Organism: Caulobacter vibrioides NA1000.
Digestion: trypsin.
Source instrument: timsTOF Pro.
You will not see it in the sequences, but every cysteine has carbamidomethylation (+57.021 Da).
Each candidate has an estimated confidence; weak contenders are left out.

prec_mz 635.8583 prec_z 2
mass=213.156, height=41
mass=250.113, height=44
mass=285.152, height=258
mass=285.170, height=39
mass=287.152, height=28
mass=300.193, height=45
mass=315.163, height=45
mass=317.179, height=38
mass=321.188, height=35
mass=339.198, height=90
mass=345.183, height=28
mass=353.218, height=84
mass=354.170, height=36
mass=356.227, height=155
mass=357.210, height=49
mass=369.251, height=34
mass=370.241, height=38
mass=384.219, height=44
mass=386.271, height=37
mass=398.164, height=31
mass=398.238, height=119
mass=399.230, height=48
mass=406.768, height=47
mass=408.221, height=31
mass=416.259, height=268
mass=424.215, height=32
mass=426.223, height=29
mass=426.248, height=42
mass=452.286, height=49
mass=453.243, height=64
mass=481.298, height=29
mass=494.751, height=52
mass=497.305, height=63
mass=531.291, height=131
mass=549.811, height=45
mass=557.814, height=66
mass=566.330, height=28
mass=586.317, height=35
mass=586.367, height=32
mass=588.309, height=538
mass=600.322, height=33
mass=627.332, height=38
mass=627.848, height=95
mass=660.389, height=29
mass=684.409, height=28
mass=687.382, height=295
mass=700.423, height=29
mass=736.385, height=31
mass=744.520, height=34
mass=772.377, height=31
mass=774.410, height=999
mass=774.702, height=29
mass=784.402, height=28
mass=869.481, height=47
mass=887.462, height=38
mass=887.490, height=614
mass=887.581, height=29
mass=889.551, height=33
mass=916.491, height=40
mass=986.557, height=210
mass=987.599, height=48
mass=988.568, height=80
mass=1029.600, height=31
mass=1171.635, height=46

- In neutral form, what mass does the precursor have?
  Neutral mass = 2 × (m/z − 1.00728) = 1269.702 Da.

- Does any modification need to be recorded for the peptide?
  No modification to report.

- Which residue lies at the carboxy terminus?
  Arginine, written R.

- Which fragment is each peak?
  285.152 [b3]; 300.193 [internal VLS]; 356.227 [a4]; 357.210 [internal LSVG]; 384.219 [b4]; 398.238 [internal GQVL]; 399.230 [y4-NH3]; 416.259 [y4]; 497.305 [b5]; 531.291 [y5]; 557.814 [y11++]; 566.330 [b6-H2O]; 586.317 [y12++]; 588.309 [y6]; 627.332 [prec-NH3++]; 687.382 [y7]; 774.410 [y8]; 869.481 [y9-H2O]; 887.490 [y9]; 986.557 [y10]; 1171.635 [y12]

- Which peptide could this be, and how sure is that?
    VGQVLSVGDGIAR	confident

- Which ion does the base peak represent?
  You are looking at y8 at m/z 774.410, which corresponds to the last 8 residues (SVGDGIAR), charge 1+.

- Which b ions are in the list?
  b3, b4 and b5.